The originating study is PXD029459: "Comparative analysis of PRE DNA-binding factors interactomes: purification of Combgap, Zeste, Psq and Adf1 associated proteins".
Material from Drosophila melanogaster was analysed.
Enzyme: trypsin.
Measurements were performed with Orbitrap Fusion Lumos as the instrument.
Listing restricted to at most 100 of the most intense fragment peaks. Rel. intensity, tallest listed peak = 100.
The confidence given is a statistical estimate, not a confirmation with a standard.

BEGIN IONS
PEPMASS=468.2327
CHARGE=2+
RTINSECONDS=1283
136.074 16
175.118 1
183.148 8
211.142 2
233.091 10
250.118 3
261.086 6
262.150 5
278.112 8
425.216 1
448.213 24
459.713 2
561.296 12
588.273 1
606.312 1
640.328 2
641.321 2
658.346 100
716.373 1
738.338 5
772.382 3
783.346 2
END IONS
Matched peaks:
ion	m/z
y1	175.118
y2	262.150
y4	448.213
y5	561.296
y6	658.346
y7	772.382
b2	278.112
y6-NH3	641.321
b2-NH3	261.086
a2	250.118
p-NH3^2+	459.713
int PI-CO	183.148
int PI	211.142
imm(Y)	136.074
Interpretation: YNPIGESR (prob. 0.99)
Theoretical neutral mass: 934.4508 Da; Error: +0.0 ppm; Explained intensity: 89%; Backbone bonds with an ion: 6 of 7; Neutral mass: 934.451 Da